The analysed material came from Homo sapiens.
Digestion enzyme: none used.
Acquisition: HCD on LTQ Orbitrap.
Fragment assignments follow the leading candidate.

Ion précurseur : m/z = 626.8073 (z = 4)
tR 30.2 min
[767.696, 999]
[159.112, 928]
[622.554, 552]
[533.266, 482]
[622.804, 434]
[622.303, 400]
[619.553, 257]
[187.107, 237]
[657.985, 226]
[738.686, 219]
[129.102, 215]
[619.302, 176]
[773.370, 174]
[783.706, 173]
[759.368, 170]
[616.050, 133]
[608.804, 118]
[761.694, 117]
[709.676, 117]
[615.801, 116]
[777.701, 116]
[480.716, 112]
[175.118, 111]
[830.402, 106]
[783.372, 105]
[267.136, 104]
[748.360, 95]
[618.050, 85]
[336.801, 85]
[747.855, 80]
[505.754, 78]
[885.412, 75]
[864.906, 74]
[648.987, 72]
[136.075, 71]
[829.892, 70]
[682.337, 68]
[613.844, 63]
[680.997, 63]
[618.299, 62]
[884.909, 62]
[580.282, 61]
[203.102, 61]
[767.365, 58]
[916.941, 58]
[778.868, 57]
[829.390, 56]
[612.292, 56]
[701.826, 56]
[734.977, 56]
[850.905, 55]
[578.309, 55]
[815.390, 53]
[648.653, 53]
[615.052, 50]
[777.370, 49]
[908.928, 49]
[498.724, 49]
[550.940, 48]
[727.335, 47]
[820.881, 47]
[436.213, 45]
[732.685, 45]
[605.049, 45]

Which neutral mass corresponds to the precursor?
(m/z − 1.00728) × 4 = 2503.200 Da.

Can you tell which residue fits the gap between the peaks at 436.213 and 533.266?
For a gap of 97.053, the match is proline (P), with residue mass 97.053.

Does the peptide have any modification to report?
None to report.

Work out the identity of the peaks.
159.112: a2+, 622.554: precursor-NH3++++, 533.266: y5+, 622.804: precursor-NH3++++ 13C, 622.303: precursor-H2O++++, 187.107: b2+, 657.985: b19+++, 773.370: y22+++, 759.368: y7-NH3+, 608.804: y13++, 777.701: b23+++ 13C, 175.118: y1+, 830.402: y8-NH3+, 267.136: y5++, 748.360: b22+++, 747.855: y15++, 505.754: b9++, 864.906: b17++, 136.075: imm. Y, 829.892: b16++ 13C, 682.337: y14++, 580.282: y22++++, 778.868: b15++, 829.390: b16++, 701.826: b13++, 777.370: b23+++, 550.940: y16+++, 820.881: b16-NH3++, 436.213: y4+, 605.049: y23++++

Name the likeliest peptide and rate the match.
SVSSSSYRRMFGGPGTASRPSSSR - 0.99